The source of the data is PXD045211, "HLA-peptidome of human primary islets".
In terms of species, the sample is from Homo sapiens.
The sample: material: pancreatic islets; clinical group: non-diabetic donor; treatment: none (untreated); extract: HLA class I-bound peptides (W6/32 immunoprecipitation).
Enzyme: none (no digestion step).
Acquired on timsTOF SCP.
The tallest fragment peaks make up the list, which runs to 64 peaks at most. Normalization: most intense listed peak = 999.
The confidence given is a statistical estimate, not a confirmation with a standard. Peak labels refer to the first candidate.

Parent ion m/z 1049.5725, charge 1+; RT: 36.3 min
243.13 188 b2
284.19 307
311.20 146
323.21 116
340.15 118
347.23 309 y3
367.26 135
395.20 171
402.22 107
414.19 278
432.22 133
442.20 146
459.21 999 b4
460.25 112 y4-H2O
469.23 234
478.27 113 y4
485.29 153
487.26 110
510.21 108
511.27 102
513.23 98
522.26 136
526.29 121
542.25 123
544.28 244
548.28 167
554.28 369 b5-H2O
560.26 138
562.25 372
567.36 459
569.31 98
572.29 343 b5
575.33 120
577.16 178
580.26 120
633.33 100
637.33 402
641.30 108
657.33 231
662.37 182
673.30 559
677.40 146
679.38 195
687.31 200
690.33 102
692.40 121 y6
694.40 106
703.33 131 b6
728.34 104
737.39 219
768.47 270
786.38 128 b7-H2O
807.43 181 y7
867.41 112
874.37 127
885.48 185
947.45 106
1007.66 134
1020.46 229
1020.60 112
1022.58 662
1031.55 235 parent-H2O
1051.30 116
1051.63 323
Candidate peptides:
1. IEDTLMTVK: 99%
Theoretical neutral mass: 1048.5474 Da | Mass error: +16.9 ppm | Explained intensity: 25% | Protein: Arfaptin-1 (ARFIP1, P53367) | Protein positions: 250-258 | Order not fixed by the main ion series: I1-E2, T7-K9